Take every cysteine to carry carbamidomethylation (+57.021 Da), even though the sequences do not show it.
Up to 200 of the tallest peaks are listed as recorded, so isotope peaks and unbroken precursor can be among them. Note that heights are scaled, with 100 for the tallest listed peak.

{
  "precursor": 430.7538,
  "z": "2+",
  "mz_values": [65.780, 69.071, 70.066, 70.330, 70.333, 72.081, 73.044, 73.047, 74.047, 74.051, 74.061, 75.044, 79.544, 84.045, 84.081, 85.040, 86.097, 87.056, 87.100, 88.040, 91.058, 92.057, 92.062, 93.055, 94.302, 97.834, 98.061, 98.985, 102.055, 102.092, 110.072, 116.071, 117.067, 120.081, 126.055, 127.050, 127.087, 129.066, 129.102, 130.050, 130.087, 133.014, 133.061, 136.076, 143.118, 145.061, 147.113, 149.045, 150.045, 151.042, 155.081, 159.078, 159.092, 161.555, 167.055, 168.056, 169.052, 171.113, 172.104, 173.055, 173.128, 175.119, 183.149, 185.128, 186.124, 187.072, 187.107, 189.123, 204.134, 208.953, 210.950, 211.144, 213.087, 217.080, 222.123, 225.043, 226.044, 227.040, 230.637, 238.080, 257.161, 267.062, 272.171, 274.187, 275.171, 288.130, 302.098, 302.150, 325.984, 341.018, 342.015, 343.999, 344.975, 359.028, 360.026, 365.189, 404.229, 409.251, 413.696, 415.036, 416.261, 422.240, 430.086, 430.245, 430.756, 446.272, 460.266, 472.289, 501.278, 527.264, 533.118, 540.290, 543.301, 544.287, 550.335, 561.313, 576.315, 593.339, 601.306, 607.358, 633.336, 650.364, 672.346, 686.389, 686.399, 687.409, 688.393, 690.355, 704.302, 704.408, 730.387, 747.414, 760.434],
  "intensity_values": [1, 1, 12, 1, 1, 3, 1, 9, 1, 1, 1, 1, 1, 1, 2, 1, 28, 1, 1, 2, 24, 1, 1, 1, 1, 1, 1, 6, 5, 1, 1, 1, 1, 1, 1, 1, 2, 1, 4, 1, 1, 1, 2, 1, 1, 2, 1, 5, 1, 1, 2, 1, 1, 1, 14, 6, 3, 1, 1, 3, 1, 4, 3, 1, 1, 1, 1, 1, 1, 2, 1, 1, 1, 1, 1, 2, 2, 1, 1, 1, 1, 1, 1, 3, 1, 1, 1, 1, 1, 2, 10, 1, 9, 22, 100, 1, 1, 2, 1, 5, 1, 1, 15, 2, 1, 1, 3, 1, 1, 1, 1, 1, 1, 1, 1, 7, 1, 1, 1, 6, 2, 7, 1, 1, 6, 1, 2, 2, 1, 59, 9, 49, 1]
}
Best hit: IPGFK(carb)AGK
ID confidence: 0.30
Could also be: something else - 0.70
Fragment ions:
ion	m/z
imm. P	70.066
imm. K-NH3	84.081
imm. L/I	86.097
imm. L/I M+1	87.100
imm. F	120.081
y1-H2O	129.102
y1-NH3	130.087
y1	147.113
a2	183.149
y2-H2O	186.124
y2-NH3	187.107
y2	204.134
b2	211.144
y3-H2O	257.161
y3	275.171
internal-PGF	302.150
p-NH3++	422.240
p++	430.756
y4	446.272
internal-PGFK(carb)A	544.287
y5-NH3	576.315
y5	593.339
internal-PGFK(carb)AG	601.306
y6-NH3	633.336
y6	650.364
y7-NH3	730.387
y7	747.414

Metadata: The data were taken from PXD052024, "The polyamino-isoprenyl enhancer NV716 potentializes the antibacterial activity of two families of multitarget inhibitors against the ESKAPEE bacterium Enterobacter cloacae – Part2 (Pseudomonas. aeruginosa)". The sample under study is from Pseudomonas aeruginosa BWHPSA046. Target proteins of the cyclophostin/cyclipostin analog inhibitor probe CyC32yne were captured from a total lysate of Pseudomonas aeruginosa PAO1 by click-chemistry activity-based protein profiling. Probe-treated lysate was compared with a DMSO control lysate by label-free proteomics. Conditions of this sample: strain: PAO1; material: total cell lysate; extract: streptavidin enrichment of desthiobiotin-clicked proteins. Digestion protease: trypsin. Instrument | Q Exactive Plus. Fragment peaks have been charge-reduced to 1+ wherever their charge could be determined.